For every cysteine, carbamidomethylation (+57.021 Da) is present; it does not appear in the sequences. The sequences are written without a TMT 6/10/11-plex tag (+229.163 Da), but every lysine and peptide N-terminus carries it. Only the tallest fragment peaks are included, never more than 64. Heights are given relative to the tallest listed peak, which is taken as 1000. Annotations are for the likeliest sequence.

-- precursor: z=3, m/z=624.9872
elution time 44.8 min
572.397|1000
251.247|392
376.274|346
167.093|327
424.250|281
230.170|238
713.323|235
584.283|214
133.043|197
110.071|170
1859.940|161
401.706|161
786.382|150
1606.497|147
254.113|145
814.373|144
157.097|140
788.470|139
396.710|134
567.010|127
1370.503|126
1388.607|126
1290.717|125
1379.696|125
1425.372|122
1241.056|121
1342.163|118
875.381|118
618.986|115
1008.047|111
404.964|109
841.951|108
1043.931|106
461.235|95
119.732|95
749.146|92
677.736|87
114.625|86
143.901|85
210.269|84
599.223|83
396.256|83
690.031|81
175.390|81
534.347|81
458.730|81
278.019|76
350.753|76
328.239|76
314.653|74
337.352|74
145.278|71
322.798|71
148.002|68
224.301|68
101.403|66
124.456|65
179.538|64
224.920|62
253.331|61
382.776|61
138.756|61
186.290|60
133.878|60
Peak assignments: 376.27 y(1)+ +K, 572.40 y(3)+ +PV, 788.47 y(5)+ +SE, 424.25 b(2)+ +GH, 584.28 b(3)+ +C, 713.32 b(4)+ +E, 814.37 b(5)+ +T, 396.26 a(2)+, 618.99 precursor-H2O+++, 110.07 imm(H), 133.04 imm(C(cam)), 230.17 tag ion
ID: GHCETPSSSEPVK
Conf.: 99%
Theoretical neutral mass: 1871.9453 Da; Bond coverage: 7 of 12; Protein match: Retinol-binding protein 4 (MGAL_10B023796, A0A8B6BQI5); Taxon: Mytilus galloprovincialis; Precursor neutral mass: 1871.940 Da

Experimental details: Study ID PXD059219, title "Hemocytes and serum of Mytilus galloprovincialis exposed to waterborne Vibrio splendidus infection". Organism(s): Mytilus galloprovincialis. Cleaved with trypsin. Instrument: LTQ Orbitrap Elite.